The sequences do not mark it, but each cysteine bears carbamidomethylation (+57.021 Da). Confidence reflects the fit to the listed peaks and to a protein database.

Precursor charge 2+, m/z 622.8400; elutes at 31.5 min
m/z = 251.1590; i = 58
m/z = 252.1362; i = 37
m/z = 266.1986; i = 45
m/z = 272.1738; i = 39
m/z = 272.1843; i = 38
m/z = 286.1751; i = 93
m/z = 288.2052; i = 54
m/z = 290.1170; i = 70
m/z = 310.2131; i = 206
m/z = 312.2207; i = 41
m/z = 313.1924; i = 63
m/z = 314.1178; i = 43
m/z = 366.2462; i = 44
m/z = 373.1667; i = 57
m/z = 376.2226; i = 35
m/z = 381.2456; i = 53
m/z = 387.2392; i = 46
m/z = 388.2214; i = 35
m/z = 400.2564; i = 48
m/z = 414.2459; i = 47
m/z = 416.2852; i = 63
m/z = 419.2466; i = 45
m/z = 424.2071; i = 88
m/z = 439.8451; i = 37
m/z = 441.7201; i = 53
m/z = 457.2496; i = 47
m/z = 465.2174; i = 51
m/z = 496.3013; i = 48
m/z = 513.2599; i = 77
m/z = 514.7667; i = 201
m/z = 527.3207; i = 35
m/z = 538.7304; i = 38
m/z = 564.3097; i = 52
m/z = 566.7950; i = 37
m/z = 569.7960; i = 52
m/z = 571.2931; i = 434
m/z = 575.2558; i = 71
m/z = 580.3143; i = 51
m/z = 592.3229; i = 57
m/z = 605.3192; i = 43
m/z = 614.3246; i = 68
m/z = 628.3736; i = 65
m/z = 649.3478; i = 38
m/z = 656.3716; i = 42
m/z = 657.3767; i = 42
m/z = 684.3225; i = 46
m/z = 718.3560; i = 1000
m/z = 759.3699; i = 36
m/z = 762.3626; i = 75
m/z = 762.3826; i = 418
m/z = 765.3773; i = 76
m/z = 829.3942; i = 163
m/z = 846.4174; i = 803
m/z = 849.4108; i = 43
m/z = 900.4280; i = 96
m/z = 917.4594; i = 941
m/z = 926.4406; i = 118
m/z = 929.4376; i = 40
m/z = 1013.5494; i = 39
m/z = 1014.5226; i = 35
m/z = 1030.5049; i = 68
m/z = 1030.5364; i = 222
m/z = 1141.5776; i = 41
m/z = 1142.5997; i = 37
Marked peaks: 718.3560 -> y6 | 917.4594 -> y8 | 846.4174 -> y7 | 571.2931 -> y5 | 1030.5364 -> y9 | 310.2131 -> b3-18 | 829.3942 -> y7-17 | 900.4280 -> y8-17 | 286.1751 -> int TLA | 614.3246 -> precursor-17^2+ | 381.2456 -> b4-18 | 457.2496 -> y4 | 656.3716 -> b6-18 | 272.1738 -> y2 | 527.3207 -> b5
Top hit: LTLAQFNANPR [firm]
Modified residues: none | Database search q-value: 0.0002 | From protein: TonB dependent receptor (CCNA_03615, A0A0H3CDK2) | Residues: 264-274 | Protein's organism: Caulobacter vibrioides | Precursor neutral mass: 1243.665 Da | Cleavage: one end was not made by the enzyme | Order not fixed by the main ion series: L1-T2, A8-N9, P10-R11

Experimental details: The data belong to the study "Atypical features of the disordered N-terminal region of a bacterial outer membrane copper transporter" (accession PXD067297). Organism of origin: Caulobacter vibrioides NA1000. Sample conditions: strain: NA1000; medium: PYE. Cleaved with trypsin. Acquired on timsTOF Pro.